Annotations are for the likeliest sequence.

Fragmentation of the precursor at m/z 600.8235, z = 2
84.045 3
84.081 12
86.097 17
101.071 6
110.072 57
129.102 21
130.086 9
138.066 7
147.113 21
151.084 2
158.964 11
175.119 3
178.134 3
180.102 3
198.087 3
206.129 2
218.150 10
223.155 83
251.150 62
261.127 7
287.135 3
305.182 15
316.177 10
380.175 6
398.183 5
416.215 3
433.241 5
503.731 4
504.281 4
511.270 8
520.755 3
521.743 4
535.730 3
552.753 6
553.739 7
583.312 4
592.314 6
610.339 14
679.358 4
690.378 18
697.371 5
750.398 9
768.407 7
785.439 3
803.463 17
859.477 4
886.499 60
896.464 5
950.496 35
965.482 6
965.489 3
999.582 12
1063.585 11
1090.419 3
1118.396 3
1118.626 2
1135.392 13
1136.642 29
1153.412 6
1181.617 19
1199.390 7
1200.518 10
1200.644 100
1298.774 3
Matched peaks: 147.113 (y(1)), 218.150 (y(2)), 305.182 (y(3)), 433.241 (y(4)), 504.281 (y(5)), 690.378 (y(7)), 803.463 (y(8)), 950.496 (y(9)), 1063.585 (y(10)), 251.150 (b(2)), 398.183 (b(3)), 511.270 (b(4)), 610.339 (b(5)), 697.371 (b(6)), 768.407 (b(7)), 896.464 (b(8)), 129.102 (y(1)-H2O), 130.086 (y(1)-NH3), 416.215 (y(4)-NH3), 886.499 (y(9)-CH4SO), 999.582 (y(10)-CH4SO), 380.175 (b(3)-H2O), 679.358 (b(6)-H2O), 750.398 (b(7)-H2O), 965.489 (b(9)-H2O), 223.155 (a(2)), 592.314 (precursor-NH3++), 1200.644 (precursor), 261.127 (internal-IM[Oxidation]), 287.135 (internal-SAQ), 84.045 (imm. Q-NH3), 84.081 (imm. K-NH3), 86.097 (imm. L/I), 101.071 (imm. Q), 110.072 (imm. H)
Candidate: HIM[Oxidation]IVSAQSAK (prob. 99%)
Mods: oxidation on M3
Monoisotopic mass: 1199.6332 Da
Matched intensity: 78%
Protein match: Putative SAM-dependent methyltransferase (NVIE_019750, A0A060HRS8)
Taxon: Nitrososphaera viennensis
Residues the ladder does not order: none

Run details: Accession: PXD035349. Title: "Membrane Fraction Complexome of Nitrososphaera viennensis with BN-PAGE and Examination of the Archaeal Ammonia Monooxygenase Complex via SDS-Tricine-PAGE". Species sampled: Nitrososphaera viennensis EN76. Experimental condition: strain: EN76; material: membrane fraction; medium: freshwater medium with ammonium chloride and pyruvate; setting: continuous bioreactor culture; extract: n-dodecyl-beta-D-maltoside solubilised membrane proteins, gel bands. Digestion protease: trypsin. Instrument: Q Exactive HF. Peaks come from MaxQuant's processed lists, in which most multiply charged fragments are given as 1+.